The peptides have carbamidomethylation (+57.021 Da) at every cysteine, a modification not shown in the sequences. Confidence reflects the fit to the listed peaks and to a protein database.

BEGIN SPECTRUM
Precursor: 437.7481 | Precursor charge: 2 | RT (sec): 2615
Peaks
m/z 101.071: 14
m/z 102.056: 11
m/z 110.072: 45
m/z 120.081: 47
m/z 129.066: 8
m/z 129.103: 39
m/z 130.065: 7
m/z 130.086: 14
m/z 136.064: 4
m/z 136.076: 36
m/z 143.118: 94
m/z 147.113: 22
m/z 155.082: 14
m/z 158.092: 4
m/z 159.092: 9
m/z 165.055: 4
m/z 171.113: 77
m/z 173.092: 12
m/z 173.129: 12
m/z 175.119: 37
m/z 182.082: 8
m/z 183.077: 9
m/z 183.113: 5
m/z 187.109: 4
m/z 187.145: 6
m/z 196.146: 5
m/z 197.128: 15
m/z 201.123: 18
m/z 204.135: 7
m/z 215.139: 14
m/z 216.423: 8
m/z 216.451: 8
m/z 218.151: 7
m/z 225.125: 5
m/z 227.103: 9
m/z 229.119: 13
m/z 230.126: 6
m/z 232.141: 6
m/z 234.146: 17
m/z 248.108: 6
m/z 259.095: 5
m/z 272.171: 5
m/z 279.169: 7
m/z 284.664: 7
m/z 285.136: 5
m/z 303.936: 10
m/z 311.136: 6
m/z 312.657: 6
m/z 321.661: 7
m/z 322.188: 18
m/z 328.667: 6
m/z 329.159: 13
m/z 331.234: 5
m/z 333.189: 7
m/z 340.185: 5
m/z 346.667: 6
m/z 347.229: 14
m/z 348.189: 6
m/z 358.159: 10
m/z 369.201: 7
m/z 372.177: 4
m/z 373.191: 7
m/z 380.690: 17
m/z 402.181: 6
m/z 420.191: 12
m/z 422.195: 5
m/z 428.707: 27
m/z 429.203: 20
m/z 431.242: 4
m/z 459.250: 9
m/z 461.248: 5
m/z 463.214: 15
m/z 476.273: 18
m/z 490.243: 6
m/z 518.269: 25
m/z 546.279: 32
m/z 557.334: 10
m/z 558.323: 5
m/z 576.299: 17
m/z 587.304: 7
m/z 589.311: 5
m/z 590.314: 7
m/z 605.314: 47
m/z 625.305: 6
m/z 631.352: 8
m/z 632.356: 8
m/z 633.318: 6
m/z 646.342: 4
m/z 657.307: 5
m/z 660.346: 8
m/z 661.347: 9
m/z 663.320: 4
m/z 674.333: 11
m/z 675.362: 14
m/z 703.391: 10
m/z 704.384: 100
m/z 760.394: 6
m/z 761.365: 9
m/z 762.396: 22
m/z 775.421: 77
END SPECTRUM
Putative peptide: VAVEELSK (99%)
Calculated mass: 873.4807 Da; Precursor error: +1.0 ppm; Cleavages seen: 7 of 7; Protein: Ribosyldihydronicotinamide dehydrogenase [quinone] (Nqo2, Q9JI75); Protein positions: 25-32; Organism: Mus musculus; Residues the ladder does not order: none
Peaks accounted for:
E immonium 102.056
y1-H2O+ 129.103
y1-NH3+ 130.086
a2+ 143.118
y1+ 147.113
b2+ 171.113
y4-NH3++ 230.126
y2+ 234.146
y3+ 347.229
int VEE 358.159
int EEL 372.177
y4-NH3+ 459.250
y4+ 476.273
y5-H2O+ 587.304
y5+ 605.314
y6+ 704.384
y7+ 775.421
Another precursor seems to contribute: ELQHVALGGAGTR/3 at m/z 436.91, with y1+ 175.119, y3+ 333.189, y5+ 461.248, y6+ 518.269, y7+ 631.352

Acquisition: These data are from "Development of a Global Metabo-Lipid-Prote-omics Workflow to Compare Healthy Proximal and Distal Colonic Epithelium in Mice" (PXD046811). Derived from Mus musculus. Sample conditions: genotype: wild type; health: healthy. Digestion was done with trypsin. Instrument: Q Exactive HF-X; fragmentation: HCD.